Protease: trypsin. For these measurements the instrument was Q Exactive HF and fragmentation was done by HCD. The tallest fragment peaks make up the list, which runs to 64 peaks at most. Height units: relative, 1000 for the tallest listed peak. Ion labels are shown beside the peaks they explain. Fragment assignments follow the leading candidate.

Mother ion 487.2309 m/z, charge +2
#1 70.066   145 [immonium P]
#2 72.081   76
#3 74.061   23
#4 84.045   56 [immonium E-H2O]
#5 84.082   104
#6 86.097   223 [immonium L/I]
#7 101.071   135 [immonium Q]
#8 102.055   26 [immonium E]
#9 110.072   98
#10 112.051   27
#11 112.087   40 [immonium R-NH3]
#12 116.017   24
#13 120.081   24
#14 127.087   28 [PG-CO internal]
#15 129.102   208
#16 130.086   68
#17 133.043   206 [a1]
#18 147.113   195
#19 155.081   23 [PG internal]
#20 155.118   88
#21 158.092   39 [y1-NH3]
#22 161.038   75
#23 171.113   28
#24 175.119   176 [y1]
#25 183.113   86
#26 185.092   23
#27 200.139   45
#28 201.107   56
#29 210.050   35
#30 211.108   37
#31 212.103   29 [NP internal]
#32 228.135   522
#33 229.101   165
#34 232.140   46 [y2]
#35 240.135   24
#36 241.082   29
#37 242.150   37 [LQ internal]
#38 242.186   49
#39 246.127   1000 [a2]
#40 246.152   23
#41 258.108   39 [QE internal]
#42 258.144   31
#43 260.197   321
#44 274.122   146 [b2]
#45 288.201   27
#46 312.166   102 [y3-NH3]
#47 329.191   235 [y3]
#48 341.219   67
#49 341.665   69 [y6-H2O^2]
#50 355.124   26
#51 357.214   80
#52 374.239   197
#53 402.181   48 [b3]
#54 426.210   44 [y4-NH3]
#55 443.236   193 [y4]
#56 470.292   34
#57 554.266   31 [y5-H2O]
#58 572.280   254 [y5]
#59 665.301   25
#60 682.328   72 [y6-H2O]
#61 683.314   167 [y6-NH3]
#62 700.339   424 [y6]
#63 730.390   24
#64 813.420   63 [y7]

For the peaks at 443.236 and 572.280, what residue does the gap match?
A difference of 129.044 is observed; it matches glutamate (E), residue mass 129.043.

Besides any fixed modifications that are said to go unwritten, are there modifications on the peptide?
Yes, record carbamidomethylation on C1.

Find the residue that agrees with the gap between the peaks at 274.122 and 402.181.
The gap is 128.059, which matches glutamine (Q), residue mass 128.059.

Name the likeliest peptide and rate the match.
1. C[Carbamidomethyl]LQENPGR (0.99)

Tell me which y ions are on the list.
y1, y2, y3, y4, y5, y6 and y7.

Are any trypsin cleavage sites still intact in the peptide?
No site was missed.

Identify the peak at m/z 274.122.
The signal at m/z 274.122 corresponds to b2, namely the first 2 residues (CL), charge 1+.

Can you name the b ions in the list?
b2 and b3.